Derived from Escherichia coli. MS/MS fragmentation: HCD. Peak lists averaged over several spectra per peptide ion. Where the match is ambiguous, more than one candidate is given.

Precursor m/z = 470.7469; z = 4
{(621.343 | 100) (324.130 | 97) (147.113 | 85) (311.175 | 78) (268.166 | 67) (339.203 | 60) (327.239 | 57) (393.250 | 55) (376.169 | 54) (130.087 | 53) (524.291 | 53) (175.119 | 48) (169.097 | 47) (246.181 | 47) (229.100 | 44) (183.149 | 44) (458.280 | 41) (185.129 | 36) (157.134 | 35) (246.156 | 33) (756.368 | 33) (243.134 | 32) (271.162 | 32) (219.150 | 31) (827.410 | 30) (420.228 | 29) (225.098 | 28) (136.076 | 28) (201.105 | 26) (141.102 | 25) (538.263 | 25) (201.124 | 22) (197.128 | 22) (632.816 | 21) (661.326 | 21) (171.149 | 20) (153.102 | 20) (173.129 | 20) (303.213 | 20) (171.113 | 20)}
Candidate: KVVMTGPSKDN(deam)TPMFVK (prob. 99%)
Mods: deamidation on N11
Molecular formula: C83H138N20O25S2
Monoisotopic mass: 1878.9583 Da
Protein: Glyceraldehyde-3-phosphate dehydrogenase A (gapA, P0A9B2)
Position in protein: 116-132
Taxon: Escherichia coli
Order not fixed by the main ion series: K1-V3, P7-T12
Ion assignments: 130.087 (y1-NH3) | 147.113 (y1) | 197.128 (y3 2+) | 201.105 (int(PM-CO)) | 229.100 (int(PM)) | 246.181 (y2) | 271.162 (b5-H2O 2+) | 311.175 (y5 2+) | 327.239 (b3) | 376.169 (int(PMF)) | 393.250 (y3) | 458.280 (b4) | 524.291 (y4) | 621.343 (y5) | 632.816 (y11 2+) | 661.326 (y12 2+)